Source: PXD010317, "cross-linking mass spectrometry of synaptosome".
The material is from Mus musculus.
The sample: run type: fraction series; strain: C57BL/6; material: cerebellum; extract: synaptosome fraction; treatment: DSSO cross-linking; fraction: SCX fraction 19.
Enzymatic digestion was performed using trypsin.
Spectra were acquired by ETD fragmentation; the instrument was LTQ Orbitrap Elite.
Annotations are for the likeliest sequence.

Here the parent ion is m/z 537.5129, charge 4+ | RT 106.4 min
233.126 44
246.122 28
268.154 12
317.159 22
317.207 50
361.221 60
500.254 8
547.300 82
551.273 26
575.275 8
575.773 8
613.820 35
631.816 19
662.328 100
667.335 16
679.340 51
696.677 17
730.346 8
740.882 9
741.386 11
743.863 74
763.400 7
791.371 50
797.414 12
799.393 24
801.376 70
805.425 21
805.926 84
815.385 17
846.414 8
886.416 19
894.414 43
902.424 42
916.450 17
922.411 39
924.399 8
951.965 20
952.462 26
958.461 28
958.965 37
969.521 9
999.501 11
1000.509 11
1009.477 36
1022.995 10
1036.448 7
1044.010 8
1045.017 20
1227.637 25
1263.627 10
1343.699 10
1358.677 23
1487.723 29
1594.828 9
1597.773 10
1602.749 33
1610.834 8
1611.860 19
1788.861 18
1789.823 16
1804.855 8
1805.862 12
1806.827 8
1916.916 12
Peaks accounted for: {"246.122": "z2", "317.159": "z3", "551.273": "z5", "815.385": "z7", "886.416": "z8", "999.501": "z9", "500.254": "z9++", "613.820": "z11++", "679.340": "z12++", "743.863": "z13++", "801.376": "z14++", "894.414": "z15++", "958.461": "z16++", "233.126": "c2", "361.221": "c3", "547.300": "c4", "662.328": "c5", "791.371": "c6", "922.411": "c7", "1036.448": "c8", "575.275": "c9++", "631.816": "c10++", "667.335": "c11++", "1597.773": "c13", "799.393": "c13++", "916.450": "c15++", "951.965": "c16++", "1009.477": "c17++", "1000.509": "z9+H", "1227.637": "z11+H", "1358.677": "z12+H", "1487.723": "z13+H", "1602.749": "z14+H", "1916.916": "z16+H", "575.773": "c9++ M+1", "952.462": "c16++ M+1", "958.965": "z16++ M+1"}
Assignment: SQKWDEMNILATYHPADK
Confidence: near certain, 99%
Modifications: none
Calculated mass: 2146.0153 Da
Precursor mass error: +3.3 ppm
Bonds covered: 14 of 17
Protein: Protein phosphatase inhibitor 2 (Ppp1r2, Q9DCL8)
Position in protein: 45-62
Order taken from the database: S1-Q2, T12-Y13, H14-P15